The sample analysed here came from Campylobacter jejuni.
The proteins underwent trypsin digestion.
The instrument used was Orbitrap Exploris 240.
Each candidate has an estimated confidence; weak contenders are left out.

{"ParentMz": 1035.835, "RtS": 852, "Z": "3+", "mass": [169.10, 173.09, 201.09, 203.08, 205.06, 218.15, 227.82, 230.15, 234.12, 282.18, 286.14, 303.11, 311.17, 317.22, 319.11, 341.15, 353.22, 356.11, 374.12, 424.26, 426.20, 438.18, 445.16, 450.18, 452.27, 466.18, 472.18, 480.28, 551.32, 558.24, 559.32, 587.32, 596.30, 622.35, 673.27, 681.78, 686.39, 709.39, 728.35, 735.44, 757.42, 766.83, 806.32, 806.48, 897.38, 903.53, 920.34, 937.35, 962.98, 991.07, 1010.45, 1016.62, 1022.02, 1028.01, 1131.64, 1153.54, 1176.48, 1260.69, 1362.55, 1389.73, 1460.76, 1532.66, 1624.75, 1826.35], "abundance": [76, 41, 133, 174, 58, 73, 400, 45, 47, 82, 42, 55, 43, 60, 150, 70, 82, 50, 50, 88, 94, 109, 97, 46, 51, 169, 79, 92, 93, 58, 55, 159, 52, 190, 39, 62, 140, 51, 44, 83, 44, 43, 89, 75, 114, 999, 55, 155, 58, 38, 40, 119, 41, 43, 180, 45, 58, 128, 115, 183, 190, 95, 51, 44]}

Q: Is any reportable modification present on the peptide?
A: Yes - oxidation on M2.

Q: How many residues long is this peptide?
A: Residue count: 31.

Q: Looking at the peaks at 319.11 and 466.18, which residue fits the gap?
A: A residue mass of 147.07, that of phenylalanine (F), matches the observed gap of 147.07.

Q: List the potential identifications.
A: {"GM(+15.99)NFPGGEMPAAADLGIAEEDIPAIAAYVAK": "firm"}

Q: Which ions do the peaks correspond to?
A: 169.10 int PA, 173.09 int AE-CO, 201.09 int AE, 205.06 b2, 218.15 y2, 282.18 int IPA, 286.14 int DLG, 311.17 int PAAA, 317.22 y3, 319.11 b3, 341.15 int PGGE, 353.22 int PAIA, 356.11 int EED-H2O, 374.12 int EED, 424.26 int PAIAA, 426.20 int PAAAD, 438.18 a4, 445.16 int AEED, 452.27 y9++, 466.18 b4, 472.18 int PGGEM, 480.28 y4, 551.32 y5, 587.32 int PAIAAY, 622.35 y6, 735.44 y7, 806.32 b8, 806.48 y8, 903.53 y9, 937.35 b9, 1016.62 y10, 1131.64 y11, 1176.48 b12, 1260.69 y12, 1362.55 b14, 1389.73 y13, 1460.76 y14, 1532.66 b16

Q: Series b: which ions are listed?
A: b2, b3, b4, b8, b9, b12, b14 and b16.